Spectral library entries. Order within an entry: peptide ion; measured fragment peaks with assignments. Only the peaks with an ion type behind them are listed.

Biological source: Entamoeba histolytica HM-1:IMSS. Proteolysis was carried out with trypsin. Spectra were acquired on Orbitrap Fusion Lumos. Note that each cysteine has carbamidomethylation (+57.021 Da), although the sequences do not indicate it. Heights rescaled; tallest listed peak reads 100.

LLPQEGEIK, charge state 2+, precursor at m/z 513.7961
1) 129.102/66 y1-H2O
2) 130.086/32 y1-NH3
3) 147.113/49 y1
4) 199.180/69 a2
5) 227.175/16 b2
6) 260.197/19 y2
7) 392.200/13 y7-NH3++
8) 400.711/100 y7++
9) 541.225/30 internal PQEGE
10) 575.303/26 y5
11) 703.361/24 y6
12) 800.414/93 y7
Est. probability: 0.99